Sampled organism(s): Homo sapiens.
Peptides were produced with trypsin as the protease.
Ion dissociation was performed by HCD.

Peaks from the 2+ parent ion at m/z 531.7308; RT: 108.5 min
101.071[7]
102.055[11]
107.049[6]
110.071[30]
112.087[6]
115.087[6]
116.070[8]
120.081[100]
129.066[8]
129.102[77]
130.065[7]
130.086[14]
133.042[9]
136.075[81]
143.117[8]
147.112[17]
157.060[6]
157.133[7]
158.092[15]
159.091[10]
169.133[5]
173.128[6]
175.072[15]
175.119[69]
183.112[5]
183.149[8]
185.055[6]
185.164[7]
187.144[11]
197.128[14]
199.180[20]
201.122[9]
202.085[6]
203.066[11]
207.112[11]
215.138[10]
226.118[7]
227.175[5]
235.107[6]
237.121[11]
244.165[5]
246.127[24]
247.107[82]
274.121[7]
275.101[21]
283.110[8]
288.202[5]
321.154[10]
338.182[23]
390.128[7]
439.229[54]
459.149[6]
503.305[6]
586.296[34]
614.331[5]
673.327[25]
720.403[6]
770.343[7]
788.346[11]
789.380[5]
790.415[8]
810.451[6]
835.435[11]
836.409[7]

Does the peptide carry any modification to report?
Yes, this peptide has cyclisation to pyroglutamate on the N-terminus.

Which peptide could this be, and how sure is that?
[-17.0265]-QYDSFTYR
Assignment confidence: confident

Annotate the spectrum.
imm(F) 120.08; a_2+ 247.11; imm(Y) 136.08; y_1+ 175.12; y_3+ 439.23; y_4+ 586.30; y_5+ 673.33; y_2+ 338.18; b_2+ 275.10; int(DS-CO) 175.07; y_1-NH3+ 158.09; int(SF-CO) 207.11; int(DS) 203.07; y_2-NH3+ 321.15; b_3+ 390.13; imm(Q) 101.07; y_6-H2O+ 770.34; int(SF) 235.11; imm(R-NH3) 112.09; b_4-H2O+ 459.15; int(DS-H2O) 185.06